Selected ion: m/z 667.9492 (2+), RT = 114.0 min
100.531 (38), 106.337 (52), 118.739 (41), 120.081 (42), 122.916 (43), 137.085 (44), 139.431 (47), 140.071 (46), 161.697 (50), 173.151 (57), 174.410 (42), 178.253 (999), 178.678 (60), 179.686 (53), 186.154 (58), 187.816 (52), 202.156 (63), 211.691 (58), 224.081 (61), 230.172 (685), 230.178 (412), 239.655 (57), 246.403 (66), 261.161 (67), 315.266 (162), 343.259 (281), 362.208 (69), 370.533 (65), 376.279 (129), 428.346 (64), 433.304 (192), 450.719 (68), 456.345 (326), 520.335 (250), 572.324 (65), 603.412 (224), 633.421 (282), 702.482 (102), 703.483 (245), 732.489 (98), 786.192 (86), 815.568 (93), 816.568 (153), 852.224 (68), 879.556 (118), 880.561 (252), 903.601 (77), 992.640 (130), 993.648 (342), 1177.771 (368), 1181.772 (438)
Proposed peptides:
- [TMT6plex]-IIFVLSGK[TMT6plex]: high, 99%
Mods: a TMT 6/10/11-plex tag on the N-terminus and a TMT 6/10/11-plex tag on K8 | Theoretical neutral mass: 1333.8739 Da | Precursor error: +7.4 ppm | Share of listed intensity explained: 40% | Backbone bonds with an ion: 7 of 7 | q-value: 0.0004 | Organism: Desulfitobacterium hafniense | Stretches of unproven order: none
Peak labels:
F immonium	120.081
intact tag	230.172
a1	315.266
b1	343.259
y1	376.279
a2	428.346
y2	433.304
b2	456.345
y3	520.335
b3	603.412
y4	633.421
b4	702.482
y5	732.489
b5	815.568
y6	879.556
y7	992.640

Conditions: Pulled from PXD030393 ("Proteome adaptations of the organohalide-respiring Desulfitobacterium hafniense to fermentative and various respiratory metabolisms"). Sampled organism(s): Desulfitobacterium hafniense DCB-2. The sample: strain: DCB-2; material: cells; extract: OFF-Gel peptide fraction; fraction: 12. Proteolysis: trypsin. Acquisition: HCD on Orbitrap Fusion Lumos.